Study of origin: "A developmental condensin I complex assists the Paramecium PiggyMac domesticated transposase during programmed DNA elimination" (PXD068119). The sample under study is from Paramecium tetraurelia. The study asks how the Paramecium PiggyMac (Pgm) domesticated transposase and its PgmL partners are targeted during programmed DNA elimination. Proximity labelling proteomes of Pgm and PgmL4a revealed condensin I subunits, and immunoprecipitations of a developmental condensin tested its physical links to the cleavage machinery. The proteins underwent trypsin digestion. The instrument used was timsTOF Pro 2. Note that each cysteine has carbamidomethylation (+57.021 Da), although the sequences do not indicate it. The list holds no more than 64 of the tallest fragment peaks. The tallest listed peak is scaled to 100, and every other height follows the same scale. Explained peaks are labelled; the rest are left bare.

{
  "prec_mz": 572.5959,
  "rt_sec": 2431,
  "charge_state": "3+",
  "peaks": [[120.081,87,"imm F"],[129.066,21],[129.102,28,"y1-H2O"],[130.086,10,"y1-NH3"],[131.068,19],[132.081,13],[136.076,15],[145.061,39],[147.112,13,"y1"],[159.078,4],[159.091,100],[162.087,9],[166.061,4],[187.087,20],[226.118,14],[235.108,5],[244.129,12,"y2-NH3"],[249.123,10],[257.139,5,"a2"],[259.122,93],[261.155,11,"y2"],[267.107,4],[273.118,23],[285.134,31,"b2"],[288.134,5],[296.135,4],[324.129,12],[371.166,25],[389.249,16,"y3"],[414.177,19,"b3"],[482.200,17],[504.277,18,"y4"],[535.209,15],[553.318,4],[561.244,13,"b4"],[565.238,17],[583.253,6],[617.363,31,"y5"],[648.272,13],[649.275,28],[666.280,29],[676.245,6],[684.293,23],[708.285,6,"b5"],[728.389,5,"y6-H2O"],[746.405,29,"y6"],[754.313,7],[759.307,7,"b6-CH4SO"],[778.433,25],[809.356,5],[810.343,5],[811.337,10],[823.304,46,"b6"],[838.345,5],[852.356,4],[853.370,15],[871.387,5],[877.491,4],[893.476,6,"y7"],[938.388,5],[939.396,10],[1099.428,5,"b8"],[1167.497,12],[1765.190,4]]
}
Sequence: FHEFM(+15.99)DFELDKNK
Est. probability: 0.99
Modifications: oxidation on M5 | Theoretical neutral mass: 1714.7661 Da | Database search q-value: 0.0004 | From protein: PiggyBac transposable element-derived protein domain-containing protein (GSPATT00016627001, A0DFJ7) | Position in protein: 748-760 | Neutral mass: 1714.766 Da | Residues the ladder does not order: F1-H2